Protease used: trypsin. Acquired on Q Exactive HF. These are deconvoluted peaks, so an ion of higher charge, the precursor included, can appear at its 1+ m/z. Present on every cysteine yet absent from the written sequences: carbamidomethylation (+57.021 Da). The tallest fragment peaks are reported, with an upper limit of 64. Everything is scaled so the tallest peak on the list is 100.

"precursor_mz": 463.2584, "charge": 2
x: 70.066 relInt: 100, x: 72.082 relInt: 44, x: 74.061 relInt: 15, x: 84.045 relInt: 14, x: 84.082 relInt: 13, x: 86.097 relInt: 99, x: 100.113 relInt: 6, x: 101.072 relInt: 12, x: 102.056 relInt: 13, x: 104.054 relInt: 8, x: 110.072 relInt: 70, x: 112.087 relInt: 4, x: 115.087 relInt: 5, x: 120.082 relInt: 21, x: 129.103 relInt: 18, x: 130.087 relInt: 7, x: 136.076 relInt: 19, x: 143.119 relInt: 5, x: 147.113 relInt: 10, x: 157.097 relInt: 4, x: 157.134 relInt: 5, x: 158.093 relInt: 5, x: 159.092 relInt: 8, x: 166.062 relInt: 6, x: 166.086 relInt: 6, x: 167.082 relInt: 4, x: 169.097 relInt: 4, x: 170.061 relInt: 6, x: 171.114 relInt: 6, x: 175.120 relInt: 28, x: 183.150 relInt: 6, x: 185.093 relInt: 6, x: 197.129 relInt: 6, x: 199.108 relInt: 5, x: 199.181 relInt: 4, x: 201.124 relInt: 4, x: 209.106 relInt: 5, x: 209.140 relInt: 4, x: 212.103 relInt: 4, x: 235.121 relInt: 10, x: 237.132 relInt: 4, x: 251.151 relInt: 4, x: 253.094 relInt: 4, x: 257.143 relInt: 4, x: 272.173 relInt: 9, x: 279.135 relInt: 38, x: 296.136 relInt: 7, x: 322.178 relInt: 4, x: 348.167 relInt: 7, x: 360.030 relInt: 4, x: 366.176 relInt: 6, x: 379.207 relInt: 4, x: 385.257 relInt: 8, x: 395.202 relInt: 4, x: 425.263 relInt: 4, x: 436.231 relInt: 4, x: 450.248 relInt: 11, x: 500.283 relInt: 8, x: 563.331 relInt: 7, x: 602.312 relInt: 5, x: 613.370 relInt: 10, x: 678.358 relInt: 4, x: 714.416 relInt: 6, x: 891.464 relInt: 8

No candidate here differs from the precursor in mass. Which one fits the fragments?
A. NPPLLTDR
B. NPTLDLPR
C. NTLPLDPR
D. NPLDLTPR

NPTLDLPR, option B. Matched b and y ion counts: 3 for A, 7 for B, 3 for C and 4 for D.

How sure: 99%
Identified fragments:
70.07 P immonium
74.06 T immonium
86.10 L/I immonium
112.09 R-NH3 immonium
158.09 y1-NH3
175.12 y1
212.10 b2
272.17 y2
385.26 y3
500.28 y4
613.37 y5
714.42 y6